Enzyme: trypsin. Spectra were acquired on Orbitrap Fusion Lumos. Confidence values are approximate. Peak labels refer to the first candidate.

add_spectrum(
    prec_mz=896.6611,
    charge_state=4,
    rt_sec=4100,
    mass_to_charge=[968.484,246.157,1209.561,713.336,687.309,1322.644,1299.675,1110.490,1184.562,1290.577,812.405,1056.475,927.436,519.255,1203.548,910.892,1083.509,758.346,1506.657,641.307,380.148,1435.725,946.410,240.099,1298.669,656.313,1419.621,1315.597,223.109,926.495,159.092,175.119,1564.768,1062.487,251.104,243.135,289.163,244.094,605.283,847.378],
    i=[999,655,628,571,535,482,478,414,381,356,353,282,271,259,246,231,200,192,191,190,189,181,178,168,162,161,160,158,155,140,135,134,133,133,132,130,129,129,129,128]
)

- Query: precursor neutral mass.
  3582.615 Da. Working: subtract the proton mass 1.00728 from the m/z, then multiply by 4.

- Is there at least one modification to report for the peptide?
  No modifications to list.

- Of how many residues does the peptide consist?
  Number of residues: 34.

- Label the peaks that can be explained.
  y1 175.119; y2 246.157; y5 519.255; y6 656.313; y7 713.336; y8 812.405; y9 927.436; y10 1056.475; y11 1203.548; y12 1290.577; y13 1419.621; y14 1506.657; y18 2+ 910.892; y19 2+ 946.410; b5 641.307; b10 1110.490; b11 1209.561; b11 2+ 605.283; b12 1322.644; b13 1435.725; b14 1564.768; int(LE) 243.135; int(NE) 244.094

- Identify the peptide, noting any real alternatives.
  1. FLNEHPGGEEVLLEQAGADASESFEDVGHSADAR (confidence 99%)